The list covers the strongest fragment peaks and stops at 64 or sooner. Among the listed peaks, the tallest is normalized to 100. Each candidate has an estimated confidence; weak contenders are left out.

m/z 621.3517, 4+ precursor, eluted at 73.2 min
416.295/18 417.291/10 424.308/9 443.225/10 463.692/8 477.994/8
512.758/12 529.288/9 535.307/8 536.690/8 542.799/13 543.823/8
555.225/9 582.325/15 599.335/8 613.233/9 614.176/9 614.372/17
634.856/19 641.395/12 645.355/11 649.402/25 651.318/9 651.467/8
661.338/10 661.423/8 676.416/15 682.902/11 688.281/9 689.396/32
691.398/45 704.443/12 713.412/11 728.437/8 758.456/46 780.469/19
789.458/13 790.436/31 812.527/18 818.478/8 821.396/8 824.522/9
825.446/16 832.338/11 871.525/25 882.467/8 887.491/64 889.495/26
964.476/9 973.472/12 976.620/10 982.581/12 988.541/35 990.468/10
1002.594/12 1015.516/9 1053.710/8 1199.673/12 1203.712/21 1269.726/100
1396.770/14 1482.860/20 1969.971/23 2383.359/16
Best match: AKRPLM[Oxidation]VLGSQALLTPTSADKLR [90%]
Modifications: oxidation on M6
Molecular formula: C108H192N32O32S
Calculated monoisotopic mass: 2481.4101 Da
Mass error: -13.0 ppm
Backbone bonds with an ion: 11 of 22
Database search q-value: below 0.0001
Measured neutral mass: 2481.378 Da
Order not shown by the fragments: A1-M6, V7-G9, S18-D20, K21-R23
Fragment matches:
- 416.295: y3+
- 535.307: b10++
- 542.799: y10-NH3++
- 599.335: b11++
- 634.856: b12++
- 689.396: y6+
- 691.398: b13++
- 713.412: b6+
- 789.458: b15-H2O++
- 790.436: y7+
- 887.491: y8+
- 982.581: b9+
- 988.541: y9+
- 1396.770: y13-NH3+

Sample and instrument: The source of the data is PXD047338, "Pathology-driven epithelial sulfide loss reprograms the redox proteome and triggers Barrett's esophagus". The sample is from Homo sapiens. Sample details: material: esophageal biopsy. The digest was prepared with trypsin. MS/MS acquired on timsTOF Pro 2.